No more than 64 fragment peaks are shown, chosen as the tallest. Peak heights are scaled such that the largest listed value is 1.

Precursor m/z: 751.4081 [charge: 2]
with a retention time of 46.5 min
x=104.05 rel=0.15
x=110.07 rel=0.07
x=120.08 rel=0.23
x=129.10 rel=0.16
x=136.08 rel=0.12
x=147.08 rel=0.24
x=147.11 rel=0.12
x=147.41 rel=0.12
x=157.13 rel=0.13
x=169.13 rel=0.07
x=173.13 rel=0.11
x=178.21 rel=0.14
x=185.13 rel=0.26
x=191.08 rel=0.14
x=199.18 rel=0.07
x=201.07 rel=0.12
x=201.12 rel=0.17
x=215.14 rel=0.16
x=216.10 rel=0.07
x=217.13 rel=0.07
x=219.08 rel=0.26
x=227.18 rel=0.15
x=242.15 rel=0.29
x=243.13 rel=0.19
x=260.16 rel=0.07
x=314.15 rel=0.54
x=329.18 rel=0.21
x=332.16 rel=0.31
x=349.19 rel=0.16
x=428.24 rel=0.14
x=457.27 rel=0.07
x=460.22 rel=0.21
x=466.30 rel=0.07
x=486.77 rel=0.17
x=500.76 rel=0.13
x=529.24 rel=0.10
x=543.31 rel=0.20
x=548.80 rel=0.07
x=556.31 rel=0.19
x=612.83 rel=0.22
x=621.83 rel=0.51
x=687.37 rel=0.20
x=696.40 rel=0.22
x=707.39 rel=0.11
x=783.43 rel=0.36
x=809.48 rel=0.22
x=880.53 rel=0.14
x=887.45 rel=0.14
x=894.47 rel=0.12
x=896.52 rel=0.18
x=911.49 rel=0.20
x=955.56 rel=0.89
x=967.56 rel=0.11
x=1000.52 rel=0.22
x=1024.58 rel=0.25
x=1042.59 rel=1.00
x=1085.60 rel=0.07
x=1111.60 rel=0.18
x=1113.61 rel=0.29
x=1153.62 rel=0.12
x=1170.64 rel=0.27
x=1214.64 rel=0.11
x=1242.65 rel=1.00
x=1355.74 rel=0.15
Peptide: MSLQSPSRLLELAG (prob. 99%)
Modifications: none | Elemental formula: C64H112N18O21S | Backbone bonds with an ion: 9 of 13 | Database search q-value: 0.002 | Measured neutral mass: 1500.802 Da | Peptide ends: one end was not made by the enzyme | Residues the ladder does not order: M1-S2, P6-R8, A13-G14
Marked peaks: 104.05 = immonium M | 147.08 = y2 | 157.13 = internal LA-CO | 173.13 = internal SL-CO | 185.13 = internal LA | 191.08 = a2 | 199.18 = internal LL-CO | 201.07 = b2-H2O | 201.12 = internal SL | 215.14 = internal LE-CO | 216.10 = internal QS | 219.08 = b2 | 227.18 = internal LL | 242.15 = y3-H2O | 243.13 = internal LE | 260.16 = y3 | 314.15 = b3-H2O | 329.18 = internal SLQ | 332.16 = b3 | 460.22 = b4 | 500.76 = b9++ | 529.24 = b5-H2O | 612.83 = b11-H2O++ | 621.83 = b11++ | 696.40 = internal PSRLLE | 887.45 = b8 | 955.56 = y9 | 1000.52 = b9 | 1024.58 = y10-H2O | 1042.59 = y10 | 1085.60 = a10 | 1113.61 = b10 | 1153.62 = y11-NH3 | 1170.64 = y11 | 1214.64 = a11 | 1242.65 = b11 | 1355.74 = b12

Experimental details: Recorded for this sample: run type: standard; material: synthetic tryptic peptide pool. The instrument was Orbitrap Fusion ETD, and the fragmentation method was HCD. Origin: chemical peptide synthesis.